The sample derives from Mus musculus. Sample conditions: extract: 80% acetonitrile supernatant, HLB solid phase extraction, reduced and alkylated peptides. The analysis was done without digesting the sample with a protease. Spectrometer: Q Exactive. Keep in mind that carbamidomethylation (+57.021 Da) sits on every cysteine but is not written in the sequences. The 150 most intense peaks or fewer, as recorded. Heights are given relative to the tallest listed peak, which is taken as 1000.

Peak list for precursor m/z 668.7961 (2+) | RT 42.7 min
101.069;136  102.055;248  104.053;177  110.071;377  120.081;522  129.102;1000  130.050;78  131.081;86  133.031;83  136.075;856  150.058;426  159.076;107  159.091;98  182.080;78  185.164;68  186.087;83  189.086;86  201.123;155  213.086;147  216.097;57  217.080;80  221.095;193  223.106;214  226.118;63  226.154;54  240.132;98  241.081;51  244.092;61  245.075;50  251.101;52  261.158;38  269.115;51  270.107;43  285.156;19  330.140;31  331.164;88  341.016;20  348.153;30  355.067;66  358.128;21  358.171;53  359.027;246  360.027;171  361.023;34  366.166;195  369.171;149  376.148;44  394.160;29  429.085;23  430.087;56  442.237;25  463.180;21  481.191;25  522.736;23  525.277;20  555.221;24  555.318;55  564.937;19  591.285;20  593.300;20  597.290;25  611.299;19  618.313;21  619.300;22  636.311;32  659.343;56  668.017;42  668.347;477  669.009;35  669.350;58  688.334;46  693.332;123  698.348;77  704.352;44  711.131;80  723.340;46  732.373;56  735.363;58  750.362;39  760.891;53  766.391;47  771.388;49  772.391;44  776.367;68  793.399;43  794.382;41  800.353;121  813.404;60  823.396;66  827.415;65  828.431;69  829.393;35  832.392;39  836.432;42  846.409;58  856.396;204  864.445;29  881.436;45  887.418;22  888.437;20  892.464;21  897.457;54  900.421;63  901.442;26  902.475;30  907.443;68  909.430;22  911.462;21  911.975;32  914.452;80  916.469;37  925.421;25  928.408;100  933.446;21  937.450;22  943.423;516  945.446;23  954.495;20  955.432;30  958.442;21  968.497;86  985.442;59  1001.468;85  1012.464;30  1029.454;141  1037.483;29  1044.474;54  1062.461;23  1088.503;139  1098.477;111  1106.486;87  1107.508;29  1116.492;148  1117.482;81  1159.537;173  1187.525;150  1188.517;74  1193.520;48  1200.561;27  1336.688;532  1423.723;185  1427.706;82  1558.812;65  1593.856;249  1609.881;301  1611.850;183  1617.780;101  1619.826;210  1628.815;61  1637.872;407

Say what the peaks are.
y1 +M at 150.058, y2 +A at 221.095, y6 at 693.332, y7 +Y at 856.396, y8 +S at 943.423, y9 +Y at 1106.486, y10 +S at 1193.520, b3 +[Acetyl]-TSY at 394.160, b4 +S at 481.191, b6 +YR at 800.353, b7 +Q at 928.408, b8 +T at 1029.454, b9 +S at 1116.492, b10 +A at 1187.525, y8-H2O at 925.421, b2-H2O at 213.086, b3-H2O at 376.148, b4-H2O at 463.180, b9-H2O at 1098.477, a3 at 366.166, a7 at 900.421, a8 at 1001.468, a10 at 1159.537, imm(M) at 104.053, imm(Y) at 136.075

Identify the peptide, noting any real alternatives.
[Acetyl]-TSYSYRQTSAM 99%